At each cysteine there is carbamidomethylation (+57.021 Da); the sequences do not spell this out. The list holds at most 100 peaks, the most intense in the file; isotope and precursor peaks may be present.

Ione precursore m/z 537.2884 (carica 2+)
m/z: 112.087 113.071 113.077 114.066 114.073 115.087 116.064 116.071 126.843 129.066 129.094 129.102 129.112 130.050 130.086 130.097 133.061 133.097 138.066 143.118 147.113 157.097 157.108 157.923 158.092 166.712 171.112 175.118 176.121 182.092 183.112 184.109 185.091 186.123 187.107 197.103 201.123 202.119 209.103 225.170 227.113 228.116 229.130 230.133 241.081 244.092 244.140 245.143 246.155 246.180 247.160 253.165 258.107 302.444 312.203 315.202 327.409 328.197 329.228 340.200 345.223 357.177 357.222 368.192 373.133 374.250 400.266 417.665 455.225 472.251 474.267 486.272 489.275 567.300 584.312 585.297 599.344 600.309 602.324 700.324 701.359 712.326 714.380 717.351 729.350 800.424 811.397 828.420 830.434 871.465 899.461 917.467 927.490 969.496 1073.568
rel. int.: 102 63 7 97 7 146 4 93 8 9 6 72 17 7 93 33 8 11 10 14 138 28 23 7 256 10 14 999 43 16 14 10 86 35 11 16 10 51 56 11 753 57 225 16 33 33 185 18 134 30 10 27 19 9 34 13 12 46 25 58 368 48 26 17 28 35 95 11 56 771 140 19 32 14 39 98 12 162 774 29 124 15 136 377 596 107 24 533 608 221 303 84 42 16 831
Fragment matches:
175.12: y1 +R
246.16: y2 +A
345.22: y3 +V
474.27: y4 +E
602.32: y5 +Q
717.35: y6 +D
830.43: y7 +L
244.14: b2 +SR
357.22: b3 +L
472.25: b4 +D
600.31: b5 +Q
729.35: b6 +E
828.42: b7 +V
899.46: b8 +A
157.11: y1-H2O
158.09: y1-NH3
229.13: y2-NH3
328.20: y3-NH3
584.31: y5-H2O
585.30: y5-NH3
700.32: y6-NH3
227.11: b2-NH3
340.20: b3-NH3
455.23: b4-NH3
712.33: b6-NH3
811.40: b7-NH3
329.23: a3
701.36: a6
800.42: a7
871.47: a8
1073.57: precursor
143.12: VA-CO internal
171.11: VA internal
244.09: DQ internal
258.11: QE internal
357.18: LDQ internal
373.13: DQE internal
112.09: imm R-NH3
129.11: imm R
176.12: y1 isotope
228.12: b2-NH3 isotope
230.13: y2-NH3 isotope
245.14: b2 isotope
247.16: y2 isotope
Candidate peptides:
- SRLDQEVAR (99%)
PTMs: none; Molecular formula: C43H76N16O16; Monoisotopic mass: 1072.5625 Da; Intensity explained: 84%; Bond coverage: 7 of 8; Observed mass: 1072.562 Da

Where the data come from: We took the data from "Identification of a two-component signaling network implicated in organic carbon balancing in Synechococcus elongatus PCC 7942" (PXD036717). The specimen is from Synechococcus elongatus PCC 7942 = FACHB-805. Conditions of this sample: strain: PCC 7942; material: cells; genotype: sucrose export strain (CscB-SPS); extract: streptavidin-enriched biotinylated proteins; comparison: ManS-APEX2 bait versus parent strain without fusion. The protease here was trypsin. The instrument was Q Exactive. The peak lists were processed by MaxQuant, which moves fragments of known charge to their 1+ m/z.